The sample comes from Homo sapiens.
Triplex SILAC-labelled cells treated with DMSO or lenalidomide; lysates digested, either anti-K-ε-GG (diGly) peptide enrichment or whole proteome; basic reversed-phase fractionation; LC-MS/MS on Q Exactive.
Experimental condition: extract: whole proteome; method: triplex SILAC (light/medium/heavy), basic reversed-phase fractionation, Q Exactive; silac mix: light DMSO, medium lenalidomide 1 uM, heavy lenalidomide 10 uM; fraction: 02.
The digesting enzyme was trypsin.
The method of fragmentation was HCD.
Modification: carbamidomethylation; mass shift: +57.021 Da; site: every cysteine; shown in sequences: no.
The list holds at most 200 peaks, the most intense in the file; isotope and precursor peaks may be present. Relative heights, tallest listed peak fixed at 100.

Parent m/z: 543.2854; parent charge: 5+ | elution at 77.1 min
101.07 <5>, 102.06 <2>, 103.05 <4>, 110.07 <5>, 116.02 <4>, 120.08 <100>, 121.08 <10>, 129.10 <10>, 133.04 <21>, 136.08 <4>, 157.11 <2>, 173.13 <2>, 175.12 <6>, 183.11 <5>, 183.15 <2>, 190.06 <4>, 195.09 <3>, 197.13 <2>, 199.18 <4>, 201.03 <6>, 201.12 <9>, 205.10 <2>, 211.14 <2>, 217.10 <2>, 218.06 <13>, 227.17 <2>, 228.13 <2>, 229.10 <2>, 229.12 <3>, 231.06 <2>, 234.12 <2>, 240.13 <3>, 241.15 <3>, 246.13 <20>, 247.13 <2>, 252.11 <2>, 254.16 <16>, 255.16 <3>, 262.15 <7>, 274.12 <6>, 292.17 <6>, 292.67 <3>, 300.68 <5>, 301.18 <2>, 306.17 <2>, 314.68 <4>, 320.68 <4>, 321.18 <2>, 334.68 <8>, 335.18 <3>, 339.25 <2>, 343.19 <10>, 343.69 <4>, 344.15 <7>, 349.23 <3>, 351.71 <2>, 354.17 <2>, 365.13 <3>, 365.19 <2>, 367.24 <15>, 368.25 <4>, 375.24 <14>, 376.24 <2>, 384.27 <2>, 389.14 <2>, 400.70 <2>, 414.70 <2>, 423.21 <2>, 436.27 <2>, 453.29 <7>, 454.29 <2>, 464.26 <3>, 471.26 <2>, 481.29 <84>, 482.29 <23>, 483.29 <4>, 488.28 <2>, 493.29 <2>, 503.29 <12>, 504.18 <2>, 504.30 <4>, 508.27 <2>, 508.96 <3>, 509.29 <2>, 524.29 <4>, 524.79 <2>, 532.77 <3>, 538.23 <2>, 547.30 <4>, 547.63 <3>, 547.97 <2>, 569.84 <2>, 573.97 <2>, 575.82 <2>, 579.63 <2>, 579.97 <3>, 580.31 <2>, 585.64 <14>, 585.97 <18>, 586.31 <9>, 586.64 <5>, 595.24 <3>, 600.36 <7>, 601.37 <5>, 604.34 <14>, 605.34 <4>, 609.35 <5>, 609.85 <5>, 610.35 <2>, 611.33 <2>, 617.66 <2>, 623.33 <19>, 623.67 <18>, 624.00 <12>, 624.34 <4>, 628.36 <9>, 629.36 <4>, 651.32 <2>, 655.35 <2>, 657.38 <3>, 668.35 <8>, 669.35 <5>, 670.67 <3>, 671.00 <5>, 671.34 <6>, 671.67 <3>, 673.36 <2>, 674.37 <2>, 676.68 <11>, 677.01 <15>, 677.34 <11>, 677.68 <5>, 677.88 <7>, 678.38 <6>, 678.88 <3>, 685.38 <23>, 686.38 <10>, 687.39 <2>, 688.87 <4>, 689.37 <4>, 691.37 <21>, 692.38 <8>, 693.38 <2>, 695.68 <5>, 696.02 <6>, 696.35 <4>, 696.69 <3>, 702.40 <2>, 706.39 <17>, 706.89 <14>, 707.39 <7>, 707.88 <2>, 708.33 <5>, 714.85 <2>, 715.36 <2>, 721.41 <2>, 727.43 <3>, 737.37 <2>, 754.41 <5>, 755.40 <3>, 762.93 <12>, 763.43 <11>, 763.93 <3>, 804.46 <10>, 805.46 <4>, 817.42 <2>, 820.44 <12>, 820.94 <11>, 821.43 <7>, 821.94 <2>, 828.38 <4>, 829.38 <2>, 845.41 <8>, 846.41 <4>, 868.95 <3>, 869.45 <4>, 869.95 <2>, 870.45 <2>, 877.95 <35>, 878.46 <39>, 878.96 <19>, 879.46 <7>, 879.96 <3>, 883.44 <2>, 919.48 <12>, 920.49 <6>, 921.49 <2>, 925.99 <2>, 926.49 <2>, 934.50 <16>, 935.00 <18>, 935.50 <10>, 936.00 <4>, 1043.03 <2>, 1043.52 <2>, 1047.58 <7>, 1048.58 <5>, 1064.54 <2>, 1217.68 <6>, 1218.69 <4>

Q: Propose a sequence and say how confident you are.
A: RPLNFGCLDDIGHGIKDLSTQLSR
Match probability: 99%
Close rivals: nothing close

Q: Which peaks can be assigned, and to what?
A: imm. Q 101.07 | imm. H 110.07 | imm. F 120.08 | imm. F 13C 121.08 | imm. C(cam) 133.04 | y1-H2O 157.11 | internal-LS-CO 173.13 | y1 175.12 | internal-LS-H2O 183.11 | internal-PL-CO 183.15 | internal-GC-CO 190.06 | internal-GH 195.09 | internal-LS 201.12 | internal-FG 205.10 | internal-PL 211.14 | internal-GC 218.06 | internal-LN 228.13 | internal-LD 229.12 | internal-DD 231.06 | b4^2+ 241.15 | internal-CL-CO 246.13 | internal-CL-CO 13C 247.13 | internal-GHG 252.11 | b2 254.16 | b2 13C 255.16 | y2 262.15 | internal-CL 274.12 | b5-NH3^2+ 306.17 | b5^2+ 314.68 | b6-NH3^2+ 334.68 | b6-NH3^2+ 13C 335.18 | a3 339.25 | b6^2+ 343.19 | b6^2+ 13C 343.69 | internal-LDD 344.15 | b3-H2O 349.23 | internal-FGC 365.13 | internal-IGHG 365.19 | b3 367.24 | b3 13C 368.25 | y3 375.24 | y3 13C 376.24 | b7-NH3^2+ 414.70 | b7^2+ 423.21 | internal-HGIK 436.27 | a4 453.29 | a4 13C 454.29 | b4-NH3 464.26 | y13^3+ 471.26 | b4 481.29 | b4 13C 482.29 | b4 13C2 483.29 | y4 503.29 | internal-CLDD 504.18 | y4 13C 504.30 | y14^3+ 508.96 | y14^3+ 13C 509.29 | y9^2+ 524.29 | y9^2+ 13C 524.79 | y15^3+ 547.30 | y15^3+ 13C 547.63 | y15^3+ 13C2 547.97 | y16^3+ 585.64 | y16^3+ 13C 585.97 | y16^3+ 13C2 586.31 | y16^3+ 13C3 586.64 | a5 600.36 | a5 13C 601.37 | y5 604.34 | y11^2+ 609.35 | y11^2+ 13C 609.85 | y11^2+ 13C2 610.35 | b5-NH3 611.33 | y17^3+ 623.33 | y17^3+ 13C 623.67 | y17^3+ 13C2 624.00 | y17^3+ 13C3 624.34 | b5 628.36 | b5 13C 629.36 | b11^2+ 651.32 | a6 657.38 | b6-NH3 668.35 | y6-H2O 673.36 | y18^3+ 676.68 | y18^3+ 13C 677.01 | y18^3+ 13C2 677.34 | y18^3+ 13C3 677.68 | y12^2+ 677.88 | y12^2+ 13C 678.38 | y12^2+ 13C2 678.88 | b6 685.38 | b6 13C 686.38 | b6 13C2 687.39 | y6 691.37 | y6 13C 692.38 | y6 13C2 693.38 | y19^3+ 695.68 | y19^3+ 13C 696.02 | y19^3+ 13C2 696.35 | y13^2+ 706.39 | y13^2+ 13C 706.89 | y13^2+ 13C2 707.39 | b20^3+ 737.37 | y14-NH3^2+ 754.41 | y14^2+ 762.93 | y14^2+ 13C 763.43 | y14^2+ 13C2 763.93 | y7 804.46 | y7 13C 805.46 | a7 817.42 | y15^2+ 820.44 | y15^2+ 13C 820.94 | b7-NH3 828.38 | b7-NH3 13C 829.38 | b7 845.41 | b7 13C 846.41 | y16-H2O^2+ 868.95 | y16-H2O^2+ 13C 869.45 | y16-H2O^2+ 13C2 869.95 | y16-H2O^2+ 13C3 870.45 | y16^2+ 877.95 | y16^2+ 13C 878.46 | y16^2+ 13C2 878.96 | y16^2+ 13C3 879.46 | y8 919.48 | y8 13C 920.49 | y8 13C2 921.49 | y17-NH3^2+ 925.99 | y17-NH3^2+ 13C 926.49 | y17^2+ 934.50 | y17^2+ 13C 935.00 | y17^2+ 13C2 935.50 | y17^2+ 13C3 936.00 | y19^2+ 1043.03 | y9 1047.58 | y9 13C 1048.58 | y11 1217.68 | y11 13C 1218.69